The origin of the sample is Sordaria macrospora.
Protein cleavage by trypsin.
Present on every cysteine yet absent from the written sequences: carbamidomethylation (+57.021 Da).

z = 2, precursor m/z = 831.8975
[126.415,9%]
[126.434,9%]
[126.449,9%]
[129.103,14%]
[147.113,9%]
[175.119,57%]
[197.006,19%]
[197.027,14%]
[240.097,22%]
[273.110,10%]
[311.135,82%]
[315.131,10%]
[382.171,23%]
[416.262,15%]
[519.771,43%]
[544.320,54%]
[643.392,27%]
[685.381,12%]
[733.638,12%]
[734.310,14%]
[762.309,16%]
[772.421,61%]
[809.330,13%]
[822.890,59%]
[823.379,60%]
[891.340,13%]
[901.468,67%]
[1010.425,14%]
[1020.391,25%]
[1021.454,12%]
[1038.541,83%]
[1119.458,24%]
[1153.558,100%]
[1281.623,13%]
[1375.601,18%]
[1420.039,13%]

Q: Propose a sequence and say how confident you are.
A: (pyro)-QQAAQDHEEVQQLR
Match confidence: 0.99

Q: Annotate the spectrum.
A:
y1	175.119
y3	416.262
y4	544.320
y5	643.392
y6	772.421
y7	901.468
y8	1038.541
y8²⁺	519.771
y9	1153.558
y10	1281.623
b2	240.097
b3	311.135
b4	382.171
b7	762.309
b9	1020.391
b10	1119.458
b12	1375.601
precursor-H2O²⁺	822.890
precursor-NH3²⁺	823.379
int AQD	315.131